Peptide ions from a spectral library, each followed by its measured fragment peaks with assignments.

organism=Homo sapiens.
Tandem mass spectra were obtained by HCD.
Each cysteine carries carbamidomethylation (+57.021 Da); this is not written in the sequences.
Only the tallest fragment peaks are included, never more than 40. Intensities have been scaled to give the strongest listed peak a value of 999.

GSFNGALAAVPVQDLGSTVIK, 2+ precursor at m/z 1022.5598
120.081 123 Imm-F
136.076 39
147.113 47 y1
169.097 141
233.165 57
235.108 43 int. SF
261.160 81
268.166 89 int. AVP
360.156 77
431.193 88
471.198 38
489.209 49
499.194 52
516.221 40 b6-18
517.204 38 b6-17
530.262 40
604.367 69 y6
612.280 39
701.330 46 b8-17
717.451 95 y7
754.354 40
771.375 52 b9-18
776.468 52
780.390 40
789.390 52 b9
832.477 54 y8
879.459 75
888.455 40 b10
897.467 41
944.448 47
950.532 65 y19(2+)
960.532 53 y9
1010.548 46
1156.658 999 y11
1244.589 43
1255.728 243 y12
1285.550 306
1326.764 237 y13
1397.803 245 y14
1510.881 131 y15
Confidence in the match: confident